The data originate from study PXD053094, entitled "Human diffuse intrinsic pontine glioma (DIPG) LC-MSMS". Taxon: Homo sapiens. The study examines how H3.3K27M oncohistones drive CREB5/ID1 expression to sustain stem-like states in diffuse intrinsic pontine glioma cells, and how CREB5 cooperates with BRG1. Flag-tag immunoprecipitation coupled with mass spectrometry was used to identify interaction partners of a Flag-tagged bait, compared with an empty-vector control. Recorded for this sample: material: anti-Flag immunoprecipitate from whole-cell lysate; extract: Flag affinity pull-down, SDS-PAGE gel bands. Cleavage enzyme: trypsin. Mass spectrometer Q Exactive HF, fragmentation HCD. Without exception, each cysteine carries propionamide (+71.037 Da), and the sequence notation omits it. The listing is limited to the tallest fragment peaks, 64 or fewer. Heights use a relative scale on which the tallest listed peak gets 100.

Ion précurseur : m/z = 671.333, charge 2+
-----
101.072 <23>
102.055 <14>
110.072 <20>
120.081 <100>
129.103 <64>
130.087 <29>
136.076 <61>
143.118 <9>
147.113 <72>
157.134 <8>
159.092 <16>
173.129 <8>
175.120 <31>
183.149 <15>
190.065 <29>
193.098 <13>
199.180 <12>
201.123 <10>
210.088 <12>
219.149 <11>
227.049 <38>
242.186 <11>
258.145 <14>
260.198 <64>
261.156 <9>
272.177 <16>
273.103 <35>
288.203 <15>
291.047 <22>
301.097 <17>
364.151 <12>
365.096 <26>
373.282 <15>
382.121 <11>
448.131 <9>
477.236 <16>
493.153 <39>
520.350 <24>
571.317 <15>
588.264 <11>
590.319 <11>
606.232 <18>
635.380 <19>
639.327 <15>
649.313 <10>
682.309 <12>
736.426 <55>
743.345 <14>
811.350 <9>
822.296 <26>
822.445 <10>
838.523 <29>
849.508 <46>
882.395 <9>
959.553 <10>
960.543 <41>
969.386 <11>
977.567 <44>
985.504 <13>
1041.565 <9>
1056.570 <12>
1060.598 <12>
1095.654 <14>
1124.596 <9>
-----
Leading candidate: (+43.01)-CM(+15.99)QLTDFILK (strong, 90%)
Modifications: carbamylation on the N-terminus and oxidation on M2
Monoisotopic mass: 1340.6468 Da
Intensity explained: 56%
Bonds covered: 9 of 9
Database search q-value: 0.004
Organism: Homo sapiens
Neutral mass: 1340.651 Da
Order not fixed by the main ion series: none
Ion assignments: 120.08 = Imm-F | 147.11 = y1 | 129.10 = y1-18 | 260.20 = y2 | 736.43 = y6 | 849.51 = y7 | 977.57 = y8 | 960.54 = y8-17 | 493.15 = b3 | 190.07 = a1 | 130.09 = y1-17 | 365.10 = b2 | 520.35 = y4 | 101.07 = Imm-Q | 635.38 = y5 | 606.23 = b4 | 301.10 = b2-64 | 477.24 = internal LTDF | 373.28 = y3 | 1060.60 = y9-64 | 364.15 = internal TDF | 969.39 = b7 | 242.19 = y2-18 | 959.55 = y8-18 | 1124.60 = y9